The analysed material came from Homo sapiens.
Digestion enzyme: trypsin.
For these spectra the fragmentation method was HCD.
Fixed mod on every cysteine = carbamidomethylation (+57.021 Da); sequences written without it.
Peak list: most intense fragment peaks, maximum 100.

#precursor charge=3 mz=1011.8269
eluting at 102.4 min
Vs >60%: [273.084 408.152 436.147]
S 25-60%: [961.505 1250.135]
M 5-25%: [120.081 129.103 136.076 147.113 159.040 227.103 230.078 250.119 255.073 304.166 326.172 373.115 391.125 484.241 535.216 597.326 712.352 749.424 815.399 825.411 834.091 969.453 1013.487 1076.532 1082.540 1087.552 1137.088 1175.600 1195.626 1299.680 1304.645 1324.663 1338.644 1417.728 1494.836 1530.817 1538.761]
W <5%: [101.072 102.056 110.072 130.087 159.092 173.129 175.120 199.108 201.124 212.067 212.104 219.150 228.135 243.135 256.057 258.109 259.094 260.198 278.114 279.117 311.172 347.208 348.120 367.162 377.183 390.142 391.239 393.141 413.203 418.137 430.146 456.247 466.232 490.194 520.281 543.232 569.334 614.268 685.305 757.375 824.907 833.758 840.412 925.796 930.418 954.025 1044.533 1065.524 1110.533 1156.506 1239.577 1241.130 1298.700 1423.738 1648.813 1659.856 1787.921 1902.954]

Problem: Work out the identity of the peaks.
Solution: y(1) +K 147.113, y(2) +L 260.198, y(3) +M 391.239, y(4) +E 520.281, y(6) +TK 749.424, y(8) +PD 961.505, y(9) +D 1076.532, y(10) +V 1175.600, y(11) +E 1304.645, y(12) +I 1417.728, y(13) +I 1530.817, y(14) +E 1659.856, y(15) +Q 1787.921, y(16) +D 1902.954, y(19)^2 +SAL 1087.552, y(20)^2 +V 1137.088, y(22)^2 +PE 1250.135, y(23)^2 +V 1299.680, b(1) +(+43.01)-D 159.040, b(2) +N 273.084, b(3) +Y 436.147, b(4) +V 535.216, y(1)-H2O 129.103, y(1)-NH3 130.087, y(22)-H2O^2 1241.130, b(2)-H2O 255.073, b(2)-NH3 256.057, b(3)-H2O 418.137, a(3) 408.152, internal PE-CO 199.108, internal PE 227.103, internal EI 243.135, internal NY-CO 250.119, internal QE 258.109, internal NY 278.114, internal VPE 326.172, internal NYV 377.183, internal PEVS 413.203, internal PEVSA 484.241, internal PEVSAL 597.326, Imm-Q 101.072, Imm-E 102.056, Imm-Y 136.076

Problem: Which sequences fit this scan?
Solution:
- (+43.01)-DNYVPEVSALDQEIIEVDPDTKEMLK [0.99]

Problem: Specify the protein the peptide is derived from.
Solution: Small ribosomal subunit protein eS17 (RPS17, P08708), residues 82 to 107.

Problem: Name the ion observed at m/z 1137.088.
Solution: The peak at m/z 1137.088 belongs to y(20)^2, i.e. the last 20 residues (VSALDQEIIEVDPDTKEMLK), charge 2+.

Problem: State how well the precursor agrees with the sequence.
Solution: Error in ppm: +1.7 (calculated m/z 1011.8251).

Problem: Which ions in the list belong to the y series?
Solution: y1, y2, y3, y4, y6, y8, y9, y10, y11, y12, y13, y14, y15, y16, y19, y20, y22 and y23.